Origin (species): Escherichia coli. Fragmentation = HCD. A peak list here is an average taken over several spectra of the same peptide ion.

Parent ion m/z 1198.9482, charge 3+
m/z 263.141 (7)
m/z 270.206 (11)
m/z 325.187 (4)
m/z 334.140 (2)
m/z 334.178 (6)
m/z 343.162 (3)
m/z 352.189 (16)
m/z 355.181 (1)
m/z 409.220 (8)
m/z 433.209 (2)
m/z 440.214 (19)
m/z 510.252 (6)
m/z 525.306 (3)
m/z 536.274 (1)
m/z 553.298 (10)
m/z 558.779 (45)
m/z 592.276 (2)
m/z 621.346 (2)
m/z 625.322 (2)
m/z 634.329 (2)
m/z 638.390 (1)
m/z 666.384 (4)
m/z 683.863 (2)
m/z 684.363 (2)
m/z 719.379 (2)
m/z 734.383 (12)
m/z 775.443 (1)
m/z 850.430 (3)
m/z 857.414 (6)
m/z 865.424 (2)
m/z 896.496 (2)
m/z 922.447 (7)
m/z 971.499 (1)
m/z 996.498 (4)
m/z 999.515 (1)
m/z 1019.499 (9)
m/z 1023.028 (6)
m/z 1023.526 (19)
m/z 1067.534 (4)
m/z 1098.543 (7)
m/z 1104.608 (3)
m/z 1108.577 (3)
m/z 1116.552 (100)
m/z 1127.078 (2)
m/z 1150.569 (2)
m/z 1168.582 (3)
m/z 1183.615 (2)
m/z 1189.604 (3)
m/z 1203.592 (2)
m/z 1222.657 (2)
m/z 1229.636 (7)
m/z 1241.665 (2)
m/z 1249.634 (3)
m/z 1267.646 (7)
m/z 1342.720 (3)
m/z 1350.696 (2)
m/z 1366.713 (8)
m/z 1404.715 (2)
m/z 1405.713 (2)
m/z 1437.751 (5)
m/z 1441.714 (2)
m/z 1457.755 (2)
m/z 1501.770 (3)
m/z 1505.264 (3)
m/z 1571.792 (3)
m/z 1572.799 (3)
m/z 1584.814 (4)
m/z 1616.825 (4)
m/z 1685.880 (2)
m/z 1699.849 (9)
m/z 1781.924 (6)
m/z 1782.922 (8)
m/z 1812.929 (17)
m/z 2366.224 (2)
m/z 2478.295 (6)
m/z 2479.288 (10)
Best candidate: TTFNQPGHLATVVAFDLPIN[Deamidated]DLIPPGMPLDSFR
P(correct): 0.99
Alternatives: -
PTMs: deamidation on N20 | Elemental formula: C165H252N40O48S | Calculated monoisotopic mass: 3593.8228 Da | Matched intensity: 65% | Bond coverage: 21 of 32 | Species: Escherichia coli
Explained peaks:
- y3, 409.220
- y6, 734.383
- y7, 865.424
- y7^2, 433.209
- y8, 922.447
- y9, 1019.499
- y9^2, 510.252
- y10, 1116.552
- y10^2, 558.779
- y11, 1229.636
- y12, 1342.720
- y13, 1457.755
- y14, 1572.799
- y15, 1685.880
- y16, 1782.922
- b5, 592.276
- b9, 996.498
- b10, 1067.534
- b11, 1168.582
- b12, 1267.646
- b12^2, 634.329
- b13, 1366.713
- b13^2, 683.863
- b14, 1437.751
- b14^2, 719.379
- b15, 1584.814
- b16, 1699.849
- b16^2, 850.430
- b17, 1812.929
- b21^2, 1127.078
- b22, 2366.224
- b22^2, 1183.615
- b23, 2479.288
- y10-H2O, 1098.543
- b11-H2O, 1150.569
- b12-H2O, 1249.634
- b12-H2O^2, 625.322
- int AFD, 334.140
- b13^2 iso1, 684.363